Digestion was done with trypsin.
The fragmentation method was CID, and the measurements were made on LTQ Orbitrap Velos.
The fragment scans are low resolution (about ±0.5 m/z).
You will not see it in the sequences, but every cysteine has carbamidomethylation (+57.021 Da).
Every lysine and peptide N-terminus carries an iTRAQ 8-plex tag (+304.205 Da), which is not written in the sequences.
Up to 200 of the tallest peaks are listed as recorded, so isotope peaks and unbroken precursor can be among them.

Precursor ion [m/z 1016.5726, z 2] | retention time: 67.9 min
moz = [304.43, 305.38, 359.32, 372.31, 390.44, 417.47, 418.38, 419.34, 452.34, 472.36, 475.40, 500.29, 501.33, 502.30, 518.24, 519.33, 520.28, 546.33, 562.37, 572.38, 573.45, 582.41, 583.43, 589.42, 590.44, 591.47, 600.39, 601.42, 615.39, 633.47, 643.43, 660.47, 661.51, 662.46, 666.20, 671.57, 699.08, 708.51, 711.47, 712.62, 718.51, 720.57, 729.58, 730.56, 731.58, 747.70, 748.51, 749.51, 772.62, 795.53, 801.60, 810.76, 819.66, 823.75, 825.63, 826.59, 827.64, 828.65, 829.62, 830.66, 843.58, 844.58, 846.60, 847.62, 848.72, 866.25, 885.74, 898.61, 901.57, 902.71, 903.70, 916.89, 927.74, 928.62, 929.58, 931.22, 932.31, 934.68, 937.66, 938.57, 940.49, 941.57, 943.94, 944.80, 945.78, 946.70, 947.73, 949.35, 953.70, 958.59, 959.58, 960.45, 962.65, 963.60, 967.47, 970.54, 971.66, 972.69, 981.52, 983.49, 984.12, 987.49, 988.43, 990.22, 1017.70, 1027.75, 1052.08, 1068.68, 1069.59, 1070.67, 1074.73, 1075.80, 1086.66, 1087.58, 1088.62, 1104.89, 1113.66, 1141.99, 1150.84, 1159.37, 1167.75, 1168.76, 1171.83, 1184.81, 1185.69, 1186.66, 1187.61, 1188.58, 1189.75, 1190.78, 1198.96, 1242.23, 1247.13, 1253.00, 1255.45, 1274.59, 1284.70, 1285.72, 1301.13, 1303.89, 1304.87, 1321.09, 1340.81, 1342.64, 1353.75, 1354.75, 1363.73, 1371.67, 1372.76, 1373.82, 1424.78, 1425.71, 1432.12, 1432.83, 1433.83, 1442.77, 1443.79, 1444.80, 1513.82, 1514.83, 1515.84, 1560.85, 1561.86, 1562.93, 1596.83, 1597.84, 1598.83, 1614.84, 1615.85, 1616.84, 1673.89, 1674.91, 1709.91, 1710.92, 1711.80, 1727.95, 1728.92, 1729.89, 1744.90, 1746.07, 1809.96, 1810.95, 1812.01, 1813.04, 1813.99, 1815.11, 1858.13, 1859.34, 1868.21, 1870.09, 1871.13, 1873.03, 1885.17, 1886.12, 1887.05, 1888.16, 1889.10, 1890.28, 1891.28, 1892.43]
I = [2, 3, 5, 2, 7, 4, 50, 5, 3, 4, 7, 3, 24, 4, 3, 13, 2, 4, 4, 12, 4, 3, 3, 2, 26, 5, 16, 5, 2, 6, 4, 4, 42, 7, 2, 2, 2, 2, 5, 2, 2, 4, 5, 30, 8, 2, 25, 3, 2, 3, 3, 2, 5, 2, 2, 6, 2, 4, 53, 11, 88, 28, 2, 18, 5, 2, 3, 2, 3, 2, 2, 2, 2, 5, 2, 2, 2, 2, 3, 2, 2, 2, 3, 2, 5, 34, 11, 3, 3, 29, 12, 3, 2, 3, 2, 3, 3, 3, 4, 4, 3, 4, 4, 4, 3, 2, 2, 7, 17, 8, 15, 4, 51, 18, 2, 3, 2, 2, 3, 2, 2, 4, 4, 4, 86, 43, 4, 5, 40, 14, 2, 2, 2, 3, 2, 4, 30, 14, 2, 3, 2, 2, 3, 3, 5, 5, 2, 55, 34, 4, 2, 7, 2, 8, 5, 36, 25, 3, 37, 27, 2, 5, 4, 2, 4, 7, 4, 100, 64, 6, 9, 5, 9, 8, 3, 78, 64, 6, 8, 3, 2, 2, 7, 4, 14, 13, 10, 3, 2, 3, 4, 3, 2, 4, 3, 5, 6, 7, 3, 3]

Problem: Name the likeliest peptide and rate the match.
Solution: LTAASVVQDNEQLALR
P(correct): 0.99

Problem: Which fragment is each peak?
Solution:
ion	m/z
y3	359.32
a1	390.44
b1	418.38
b1 M+1	419.34
y4	472.36
b2-18	501.33
b2-18 M+1	502.30
b2	519.33
b2 M+1	520.28
a3	562.37
b3-18	572.38
b3-18 M+1	573.45
y5-18	582.41
b3	590.44
b3 M+1	591.47
y5	600.39
y5 M+1	601.42
a4	633.47
b4-18	643.43
b4	661.51
b4 M+1	662.46
y6-18	711.47
y6-18 M+1	712.62
a5	720.57
y6	729.58
b5-18	730.56
b5-18 M+1	731.58
b5	748.51
b5 M+1	749.51
a6	819.66
b6-18	829.62
b6-18 M+1	830.66
y7	843.58
y7 M+1	844.58
b6	847.62
b6 M+1	848.72
b7-18	928.62
y8-17	941.57
b7	946.70
b7 M+1	947.73
y8	958.59
y8 M+1	959.58
y9-18	1068.68
y9-17	1069.59
y9-17 M+1	1070.67
b8	1074.73
b8 M+1	1075.80
y9	1086.66
y9 M+1	1087.58
y10-18	1167.75
b9-18	1171.83
y10	1185.69
y10 M+1	1186.66
b9	1189.75
b9 M+1	1190.78
y11	1284.70
y11 M+1	1285.72
y12-18	1353.75
y12	1371.67
y12 M+1	1372.76
y13-18	1424.78
b11	1432.83
b11 M+1	1433.83
y13	1442.77
y13 M+1	1443.79
y14	1513.82
y14 M+1	1514.83
b12	1560.85
b12 M+1	1561.86
y15-17	1597.84
y15-17 M+1	1598.83
y15	1614.84
y15 M+1	1615.85
b13	1673.89
b13 M+1	1674.91
b14-17	1727.95
b14-17 M+1	1728.92
b14	1744.90
b14 M+1	1746.07
b15	1858.13

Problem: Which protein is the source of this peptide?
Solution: von Willebrand factor A domain containing 5B2 (Vwa5b2, D4A7U5, Rattus norvegicus), residues 892 to 907.

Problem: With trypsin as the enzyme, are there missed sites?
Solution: None were missed.